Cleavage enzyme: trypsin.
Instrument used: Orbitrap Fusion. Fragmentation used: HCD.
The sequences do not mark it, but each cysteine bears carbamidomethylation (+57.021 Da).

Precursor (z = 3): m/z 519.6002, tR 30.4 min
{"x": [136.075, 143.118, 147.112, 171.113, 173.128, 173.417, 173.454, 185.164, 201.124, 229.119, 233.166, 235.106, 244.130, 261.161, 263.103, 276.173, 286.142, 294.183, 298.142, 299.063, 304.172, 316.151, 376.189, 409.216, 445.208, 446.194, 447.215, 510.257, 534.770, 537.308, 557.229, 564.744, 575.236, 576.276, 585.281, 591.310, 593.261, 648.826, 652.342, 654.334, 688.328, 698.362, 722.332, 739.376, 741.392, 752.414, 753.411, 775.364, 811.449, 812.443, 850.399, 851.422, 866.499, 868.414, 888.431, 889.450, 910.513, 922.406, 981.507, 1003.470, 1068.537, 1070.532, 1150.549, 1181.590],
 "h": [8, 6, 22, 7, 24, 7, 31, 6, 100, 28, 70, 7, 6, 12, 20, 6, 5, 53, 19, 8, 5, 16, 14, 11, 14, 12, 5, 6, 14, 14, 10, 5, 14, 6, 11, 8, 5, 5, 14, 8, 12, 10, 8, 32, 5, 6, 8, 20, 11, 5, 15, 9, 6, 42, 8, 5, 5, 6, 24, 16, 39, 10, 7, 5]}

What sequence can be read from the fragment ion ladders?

Precursor: m/z 519.6002; charge: 3+; neutral mass: 1555.779 Da.

Start at 19.018 (water plus a proton) and follow the y series from the C-terminus:
y1 147.112: +128.094 = K
y2 294.183: +147.071 = F
y3 409.216: +115.033 = D
y4 537.308: +128.092 = K
y5 652.342: +115.034 = D
y6 739.376: +87.034 = S
y7 868.414: +129.038 = E
y8 981.507: +113.093 = L/I
y9 1068.537: +87.030 = S
From the final y ion to the full peptide (MH+): 488.25 = an unresolved gap

b series (read from the N-terminus; start 1.007, a proton):
b2 261.161: +260.154 = a mass that would fit F + L/I
b3 376.189: +115.028 = D

Between the cleavages of b 376.189 and y 1068.537, by the precursor mass: 113.07 = L/I

So far the sequence reads [gap 260.154]DLSLESDKDFK, with masses in place of the unread parts. L is written for L/I.

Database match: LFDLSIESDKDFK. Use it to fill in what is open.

260.154 Da is LF, whose residues add up to 260.152.
Calculated mass 1555.777 Da; observed 1555.779 Da.

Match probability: 99%
Peak assignments: y1 at 147.112, internal-LS-CO at 173.128, internal-LS at 201.124, internal-DL at 229.119, a2 at 233.166, internal-DK at 244.130, b2 at 261.161, internal-FD at 263.103, y2-H2O at 276.173, y2 at 294.183, internal-DLS-H2O at 298.142, internal-DLS at 316.151, b3 at 376.189, y3 at 409.216, internal-SDKD at 446.194, y9²⁺ at 534.770, y4 at 537.308, y10²⁺ at 591.310, y11²⁺ at 648.826, y5 at 652.342, y6-NH3 at 722.332, y6 at 739.376, y7-H2O at 850.399, y7 at 868.414, y8 at 981.507, y9 at 1068.537, y10 at 1181.590